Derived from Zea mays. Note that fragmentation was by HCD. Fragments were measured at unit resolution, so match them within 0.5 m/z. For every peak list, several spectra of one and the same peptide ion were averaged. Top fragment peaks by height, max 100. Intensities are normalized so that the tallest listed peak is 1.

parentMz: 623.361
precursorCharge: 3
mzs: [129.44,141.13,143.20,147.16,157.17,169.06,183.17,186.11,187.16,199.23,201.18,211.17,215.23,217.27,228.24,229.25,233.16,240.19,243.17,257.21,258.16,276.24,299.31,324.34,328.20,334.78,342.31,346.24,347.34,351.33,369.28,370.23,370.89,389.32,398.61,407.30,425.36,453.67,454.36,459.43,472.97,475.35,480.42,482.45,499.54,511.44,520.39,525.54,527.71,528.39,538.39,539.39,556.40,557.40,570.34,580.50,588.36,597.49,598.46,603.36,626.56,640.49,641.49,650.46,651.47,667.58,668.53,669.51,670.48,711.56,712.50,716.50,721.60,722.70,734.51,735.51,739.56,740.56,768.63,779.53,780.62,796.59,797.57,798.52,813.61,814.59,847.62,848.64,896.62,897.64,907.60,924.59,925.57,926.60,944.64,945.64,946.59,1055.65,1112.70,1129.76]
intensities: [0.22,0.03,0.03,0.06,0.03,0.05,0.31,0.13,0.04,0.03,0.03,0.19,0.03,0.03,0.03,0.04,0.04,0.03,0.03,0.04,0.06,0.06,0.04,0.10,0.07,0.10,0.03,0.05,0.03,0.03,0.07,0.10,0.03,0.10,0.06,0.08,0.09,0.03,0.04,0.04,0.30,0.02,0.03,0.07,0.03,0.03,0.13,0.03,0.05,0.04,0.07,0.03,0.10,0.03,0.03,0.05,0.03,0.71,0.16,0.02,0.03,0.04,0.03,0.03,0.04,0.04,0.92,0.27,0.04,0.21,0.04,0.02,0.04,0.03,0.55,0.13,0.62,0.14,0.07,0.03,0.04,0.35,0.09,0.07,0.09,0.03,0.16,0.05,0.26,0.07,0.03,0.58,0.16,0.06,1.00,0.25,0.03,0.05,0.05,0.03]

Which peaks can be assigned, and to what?
147.16 -> y1; 228.24 -> a2; 276.24 -> y2; 334.78 -> b6 2+; 351.33 -> b3-H2O; 369.28 -> b3; 370.23 -> b7 2+; 389.32 -> y3; 472.97 -> y8 2+; 482.45 -> b4; 511.44 -> b10 2+; 520.39 -> y4; 556.40 -> y10-H2O 2+; 597.49 -> b5; 598.46 -> b5 iso1; 650.46 -> b6-H2O; 651.47 -> b6-NH3; 668.53 -> b6; 669.51 -> b6 iso1; 711.56 -> a7; 716.50 -> y6-H2O; 734.51 -> y6; 735.51 -> y6 iso1; 739.56 -> b7; 796.59 -> b8; 797.57 -> b8 iso1; 847.62 -> y7; 848.64 -> y7 iso1; 924.59 -> b9; 925.57 -> b9 iso1; 944.64 -> y8; 945.64 -> y8 iso1; 1129.76 -> y10

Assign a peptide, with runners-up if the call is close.
RVLLDAAGQPILTMLEK (0.99)

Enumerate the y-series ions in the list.
y1, y2, y3, y4, y6, y7, y8 and y10.